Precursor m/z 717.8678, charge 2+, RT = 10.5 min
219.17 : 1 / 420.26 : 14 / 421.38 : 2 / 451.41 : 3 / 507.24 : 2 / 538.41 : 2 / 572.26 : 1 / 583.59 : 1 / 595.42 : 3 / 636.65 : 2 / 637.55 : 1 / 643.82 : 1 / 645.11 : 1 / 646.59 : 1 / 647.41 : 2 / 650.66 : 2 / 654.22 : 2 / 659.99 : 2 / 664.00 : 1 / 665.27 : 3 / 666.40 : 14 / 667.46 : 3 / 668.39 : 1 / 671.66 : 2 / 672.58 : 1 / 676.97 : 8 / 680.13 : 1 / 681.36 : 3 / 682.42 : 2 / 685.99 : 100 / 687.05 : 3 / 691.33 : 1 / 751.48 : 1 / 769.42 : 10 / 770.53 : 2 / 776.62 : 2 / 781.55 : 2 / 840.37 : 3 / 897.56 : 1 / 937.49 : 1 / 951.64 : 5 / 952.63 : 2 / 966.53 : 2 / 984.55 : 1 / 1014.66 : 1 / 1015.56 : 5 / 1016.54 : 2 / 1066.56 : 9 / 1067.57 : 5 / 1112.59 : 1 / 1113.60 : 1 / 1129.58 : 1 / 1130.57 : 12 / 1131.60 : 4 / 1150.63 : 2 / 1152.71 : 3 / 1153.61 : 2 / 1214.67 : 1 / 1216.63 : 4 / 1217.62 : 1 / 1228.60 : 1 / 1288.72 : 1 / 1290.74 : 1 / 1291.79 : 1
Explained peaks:
y1 +K[iTRAQ8plex]: 451.41
y3 +GS: 595.42
y4 +A: 666.40
y7 +SM[Oxidation]D: 1015.56
b1 +[iTRAQ8plex]-D: 420.26
b2 +S: 507.24
b3 +M[Oxidation]: 654.22
b4 +D: 769.42
b5 +A: 840.37
b1 iso1: 421.38
y4 iso1: 667.46
b4 iso1: 770.53
y7 iso1: 1016.54
Match: [iTRAQ8plex]-DSM[Oxidation]DAGSK[iTRAQ8plex] (confident)
Mods: an iTRAQ 8-plex tag on the N-terminus, oxidation on M3 and an iTRAQ 8-plex tag on K8
Formula: C44[13C]14H99N15[15N]2O22S
Calculated monoisotopic mass: 1433.7282 Da
Share of listed intensity explained: 24%
Bonds covered: 6 of 7
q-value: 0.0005
Protein match: Protein FAM136A (Fam136a, B0BN94)
Protein positions: 92-99
Precursor neutral mass: 1433.721 Da

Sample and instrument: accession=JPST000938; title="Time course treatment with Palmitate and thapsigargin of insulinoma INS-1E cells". Sample: Rattus rattus. Recorded for this sample: material: INS-1E insulinoma cells; strain: INS-1E. The peptides come from proteins digested with trypsin. Instrument and fragmentation method: LTQ Orbitrap Velos, CID. Fragment m/z values are accurate only to about 0.5.